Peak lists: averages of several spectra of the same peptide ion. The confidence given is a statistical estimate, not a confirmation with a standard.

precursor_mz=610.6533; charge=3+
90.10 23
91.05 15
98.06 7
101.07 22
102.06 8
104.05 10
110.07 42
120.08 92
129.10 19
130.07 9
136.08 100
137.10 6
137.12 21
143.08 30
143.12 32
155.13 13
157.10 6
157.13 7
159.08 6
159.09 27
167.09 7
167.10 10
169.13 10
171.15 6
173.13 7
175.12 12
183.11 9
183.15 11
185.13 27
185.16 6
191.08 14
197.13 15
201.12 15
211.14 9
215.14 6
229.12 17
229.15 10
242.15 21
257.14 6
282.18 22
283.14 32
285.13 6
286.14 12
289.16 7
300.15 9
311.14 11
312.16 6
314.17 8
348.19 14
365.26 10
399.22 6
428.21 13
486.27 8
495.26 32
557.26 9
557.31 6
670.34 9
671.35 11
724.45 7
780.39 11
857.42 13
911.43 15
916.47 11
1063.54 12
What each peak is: y1 +R[Label:13C(6)15N(4)] (185.13) | y4 +AMV (486.27) | y5 +A (557.31) | y6 +N (671.35) | y8 +GE (857.42) | b2 +LD (229.12) | b3 +A (300.15) | b4 +V (399.22) | a2 (201.12) | int. DAV (286.14) | int. VFT (348.19) | immonium E (102.06) | immonium M (104.05) | immonium F (120.08)
Candidate: LDAVVFTGGIGENAAMVR[Label:13C(6)15N(4)]
Confidence: strong
Chemical formula: C73[13C]6H130N18[15N]4O25S
Monoisotopic mass: 1828.9381 Da
Share of listed intensity explained: 25%
Taxon: Escherichia coli
Order not shown by the fragments: L1-D2, V5-I10, G11-E12, A15-V17

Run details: organism=Escherichia coli. Ion dissociation was performed by HCD.